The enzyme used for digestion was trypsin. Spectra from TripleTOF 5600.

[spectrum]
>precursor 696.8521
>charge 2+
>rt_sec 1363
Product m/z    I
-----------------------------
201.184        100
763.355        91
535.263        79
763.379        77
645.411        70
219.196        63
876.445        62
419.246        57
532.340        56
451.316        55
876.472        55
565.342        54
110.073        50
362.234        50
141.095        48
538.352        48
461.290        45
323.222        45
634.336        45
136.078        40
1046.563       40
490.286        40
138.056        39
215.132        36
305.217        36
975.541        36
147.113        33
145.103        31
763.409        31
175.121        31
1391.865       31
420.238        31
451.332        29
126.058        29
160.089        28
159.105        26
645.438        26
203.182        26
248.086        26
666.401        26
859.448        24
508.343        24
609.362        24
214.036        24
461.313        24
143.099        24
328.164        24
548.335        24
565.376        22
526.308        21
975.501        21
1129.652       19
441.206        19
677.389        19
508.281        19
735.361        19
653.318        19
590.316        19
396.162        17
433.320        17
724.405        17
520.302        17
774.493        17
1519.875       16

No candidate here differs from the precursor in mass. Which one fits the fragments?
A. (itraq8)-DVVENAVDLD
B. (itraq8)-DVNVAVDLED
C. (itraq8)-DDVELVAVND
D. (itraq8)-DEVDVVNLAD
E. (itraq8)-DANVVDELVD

Final answer: C, (itraq8)-DDVELVAVND. Matched b and y ions stand at 1 for A, 1 for B, 8 for C, 2 for D and 1 for E.

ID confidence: 99%
Marked peaks: 248.086 is y2, 420.238 is b1, 535.263 is b2, 634.336 is b3, 763.379 is b4, 876.472 is b5, 975.541 is b6, 1046.563 is b7